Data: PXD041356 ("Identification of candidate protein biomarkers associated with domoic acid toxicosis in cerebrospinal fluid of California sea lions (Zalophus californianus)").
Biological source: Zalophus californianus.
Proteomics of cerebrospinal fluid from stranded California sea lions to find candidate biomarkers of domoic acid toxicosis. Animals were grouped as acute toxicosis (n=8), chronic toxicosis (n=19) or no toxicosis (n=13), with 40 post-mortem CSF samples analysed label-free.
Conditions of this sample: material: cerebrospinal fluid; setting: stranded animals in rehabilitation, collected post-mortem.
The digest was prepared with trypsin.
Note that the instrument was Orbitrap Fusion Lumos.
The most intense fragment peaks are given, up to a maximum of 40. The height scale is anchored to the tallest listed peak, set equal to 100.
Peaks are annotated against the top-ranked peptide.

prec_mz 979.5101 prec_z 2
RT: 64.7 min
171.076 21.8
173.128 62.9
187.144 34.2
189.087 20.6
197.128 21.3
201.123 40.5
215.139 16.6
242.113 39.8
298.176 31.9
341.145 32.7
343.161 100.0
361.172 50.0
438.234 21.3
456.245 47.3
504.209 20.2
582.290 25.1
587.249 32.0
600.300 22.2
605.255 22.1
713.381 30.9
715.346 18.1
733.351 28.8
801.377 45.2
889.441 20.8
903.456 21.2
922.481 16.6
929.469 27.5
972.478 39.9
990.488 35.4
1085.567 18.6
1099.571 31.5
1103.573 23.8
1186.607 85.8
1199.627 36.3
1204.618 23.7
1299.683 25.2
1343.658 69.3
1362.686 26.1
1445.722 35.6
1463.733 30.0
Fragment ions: {"189.087": "b2 +ST", "361.172": "b4 +AT", "1199.627": "b13", "1362.686": "b14 +Y", "1463.733": "b15 +T", "171.076": "b2-H2O", "242.113": "b3-H2O", "343.161": "b4-H2O", "456.245": "b5-H2O", "600.300": "b7-H2O", "713.381": "b8-H2O", "1445.722": "b15-H2O", "341.145": "internal PGAD", "504.209": "internal PGADY", "605.255": "internal PGADYT"}
Matches:
#1 STATISGLKPGADYTITVY | 90%
Modifications: none
Chemical formula: C88H140N20O30
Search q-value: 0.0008
Measured neutral mass: 1957.006 Da